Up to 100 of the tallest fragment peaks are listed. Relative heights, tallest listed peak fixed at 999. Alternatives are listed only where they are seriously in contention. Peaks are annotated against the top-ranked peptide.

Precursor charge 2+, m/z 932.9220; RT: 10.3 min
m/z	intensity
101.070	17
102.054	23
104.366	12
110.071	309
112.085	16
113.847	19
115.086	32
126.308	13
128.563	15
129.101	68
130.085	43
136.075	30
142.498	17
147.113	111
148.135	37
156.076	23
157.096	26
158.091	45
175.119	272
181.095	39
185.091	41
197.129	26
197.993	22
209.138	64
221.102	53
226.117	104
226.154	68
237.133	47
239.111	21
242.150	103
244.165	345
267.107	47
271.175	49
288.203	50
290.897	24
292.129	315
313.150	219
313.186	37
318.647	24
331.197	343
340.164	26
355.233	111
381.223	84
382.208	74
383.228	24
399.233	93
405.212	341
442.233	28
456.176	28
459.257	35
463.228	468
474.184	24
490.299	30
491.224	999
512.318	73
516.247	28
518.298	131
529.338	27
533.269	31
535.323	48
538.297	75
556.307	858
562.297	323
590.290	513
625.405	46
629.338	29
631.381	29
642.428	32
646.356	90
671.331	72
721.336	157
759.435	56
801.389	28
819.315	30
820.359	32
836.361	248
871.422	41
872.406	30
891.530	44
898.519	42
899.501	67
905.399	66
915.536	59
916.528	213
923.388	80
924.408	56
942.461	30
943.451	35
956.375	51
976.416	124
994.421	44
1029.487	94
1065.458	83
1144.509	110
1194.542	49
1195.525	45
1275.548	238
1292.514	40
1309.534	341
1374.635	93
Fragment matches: 147.11 = y1, 244.17 = y2, 331.20 = y3, 459.26 = y4, 556.31 = y5, 671.33 = y6, 871.42 = y8, 942.46 = y9, 1029.49 = y10, 1144.51 = y11, 1275.55 = y12, 1374.64 = y13, 491.22 = b4, 590.29 = b5, 721.34 = b6, 836.36 = b7, 923.39 = b8, 994.42 = b9, 1065.46 = b10, 1309.53 = b12, 129.10 = y1-H2O, 130.09 = y1-NH3, 226.15 = y2-H2O, 313.19 = y3-H2O, 442.23 = y4-NH3, 538.30 = y5-H2O, 976.42 = b9-H2O, 1292.51 = b12-NH3, 197.13 = a2, 463.23 = a4, 562.30 = a5, 924.41 = precursor-NH3++, 157.10 = internal SP-CO, 185.09 = internal SP, 209.14 = internal HV-CO, 226.12 = internal PQ, 237.13 = internal HV, 267.11 = internal EH, 313.15 = internal PQS, 101.07 = imm Q, 102.05 = imm E, 110.07 = imm H
Rank 1: [Gln->pyro-Glu]-QLEHVMDSAAEDPQSPK
Estimated confidence: high, 99%
PTMs: cyclisation to pyroglutamate on the N-terminus
Formula: C78H121N21O30S
Monoisotopic mass: 1863.8309 Da
Backbone bonds with an ion: 13 of 16
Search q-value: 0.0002

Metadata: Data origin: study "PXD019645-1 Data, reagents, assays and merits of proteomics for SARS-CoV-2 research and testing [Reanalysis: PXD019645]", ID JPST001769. Digestion: trypsin. Measurements were performed with Orbitrap Fusion Lumos as the instrument.